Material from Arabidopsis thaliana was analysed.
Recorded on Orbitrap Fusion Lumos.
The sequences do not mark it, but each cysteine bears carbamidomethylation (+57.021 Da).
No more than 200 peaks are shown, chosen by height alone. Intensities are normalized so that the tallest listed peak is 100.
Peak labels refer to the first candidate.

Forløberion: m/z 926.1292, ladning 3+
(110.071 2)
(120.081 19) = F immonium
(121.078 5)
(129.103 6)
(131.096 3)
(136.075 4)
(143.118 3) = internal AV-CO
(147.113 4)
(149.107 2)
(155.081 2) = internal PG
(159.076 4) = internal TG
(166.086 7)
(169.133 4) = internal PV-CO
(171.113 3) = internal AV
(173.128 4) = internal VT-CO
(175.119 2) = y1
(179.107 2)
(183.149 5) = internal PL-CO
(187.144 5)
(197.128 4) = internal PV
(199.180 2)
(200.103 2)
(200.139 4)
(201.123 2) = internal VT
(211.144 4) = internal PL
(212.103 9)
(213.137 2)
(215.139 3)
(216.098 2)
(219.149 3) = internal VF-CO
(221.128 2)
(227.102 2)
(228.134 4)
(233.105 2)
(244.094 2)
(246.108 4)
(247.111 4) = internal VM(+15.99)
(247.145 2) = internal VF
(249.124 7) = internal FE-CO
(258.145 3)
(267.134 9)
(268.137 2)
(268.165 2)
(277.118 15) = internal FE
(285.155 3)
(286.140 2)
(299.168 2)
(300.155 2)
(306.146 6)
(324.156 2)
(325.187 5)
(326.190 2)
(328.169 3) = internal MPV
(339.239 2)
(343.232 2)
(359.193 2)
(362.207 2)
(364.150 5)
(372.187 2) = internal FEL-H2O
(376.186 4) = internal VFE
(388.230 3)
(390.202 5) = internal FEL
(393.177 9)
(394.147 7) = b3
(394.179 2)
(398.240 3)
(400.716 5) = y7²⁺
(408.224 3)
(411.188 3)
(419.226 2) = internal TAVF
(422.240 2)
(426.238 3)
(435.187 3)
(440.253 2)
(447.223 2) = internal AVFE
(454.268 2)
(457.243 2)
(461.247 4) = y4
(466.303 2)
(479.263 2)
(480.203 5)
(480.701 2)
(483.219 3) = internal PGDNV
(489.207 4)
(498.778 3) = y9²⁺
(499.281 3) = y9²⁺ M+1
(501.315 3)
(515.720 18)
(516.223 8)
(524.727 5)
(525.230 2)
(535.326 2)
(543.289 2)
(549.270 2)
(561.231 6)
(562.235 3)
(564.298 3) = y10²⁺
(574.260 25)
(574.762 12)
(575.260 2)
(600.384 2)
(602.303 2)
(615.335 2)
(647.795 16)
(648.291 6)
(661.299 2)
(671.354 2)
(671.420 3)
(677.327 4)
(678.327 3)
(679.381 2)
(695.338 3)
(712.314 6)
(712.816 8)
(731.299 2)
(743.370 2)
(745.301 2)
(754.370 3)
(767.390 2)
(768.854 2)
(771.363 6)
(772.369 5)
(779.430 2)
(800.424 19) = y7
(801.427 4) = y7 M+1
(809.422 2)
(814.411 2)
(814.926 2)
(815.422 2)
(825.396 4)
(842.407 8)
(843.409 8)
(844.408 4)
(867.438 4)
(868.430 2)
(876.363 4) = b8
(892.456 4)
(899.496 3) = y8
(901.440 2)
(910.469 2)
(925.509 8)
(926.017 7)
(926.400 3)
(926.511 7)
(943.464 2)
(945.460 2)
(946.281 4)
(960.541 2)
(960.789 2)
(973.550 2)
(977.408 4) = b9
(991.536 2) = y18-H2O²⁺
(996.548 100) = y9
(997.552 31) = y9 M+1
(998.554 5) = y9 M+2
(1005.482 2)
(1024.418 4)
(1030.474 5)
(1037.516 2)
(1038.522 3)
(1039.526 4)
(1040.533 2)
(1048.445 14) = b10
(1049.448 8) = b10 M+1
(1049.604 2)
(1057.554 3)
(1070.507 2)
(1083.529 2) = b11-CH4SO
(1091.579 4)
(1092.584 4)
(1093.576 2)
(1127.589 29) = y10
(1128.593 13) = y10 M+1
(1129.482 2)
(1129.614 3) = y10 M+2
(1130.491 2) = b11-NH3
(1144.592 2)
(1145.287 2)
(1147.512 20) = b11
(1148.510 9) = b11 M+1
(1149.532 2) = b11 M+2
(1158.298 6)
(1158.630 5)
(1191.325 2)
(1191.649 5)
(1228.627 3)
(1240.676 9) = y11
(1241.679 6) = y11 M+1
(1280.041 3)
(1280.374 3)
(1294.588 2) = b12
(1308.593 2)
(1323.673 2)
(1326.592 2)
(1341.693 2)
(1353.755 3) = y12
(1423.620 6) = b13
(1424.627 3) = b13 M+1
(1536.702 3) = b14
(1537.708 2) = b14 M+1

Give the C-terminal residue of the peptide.
Arginine [R].

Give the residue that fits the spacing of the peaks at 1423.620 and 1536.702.
That is a gap of 113.082, so it matches leucine or isoleucine (L/I) (residue mass 113.084).

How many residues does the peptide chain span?
25 residues.

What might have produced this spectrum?
M(+15.99)VM(+15.99)PGDNVTAVFELIMPVPLETGQR (confident)

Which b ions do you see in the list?
b3, b8, b9, b10, b11, b12, b13 and b14.

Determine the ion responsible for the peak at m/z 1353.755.
That's y12 at m/z 1353.755, in other words the last 12 residues (LIMPVPLETGQR), charge 1+.

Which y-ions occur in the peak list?
y1, y4, y7, y8, y9, y10, y11 and y12.

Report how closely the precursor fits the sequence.
With a calculated m/z of 926.1288, the error comes to +0.4 ppm.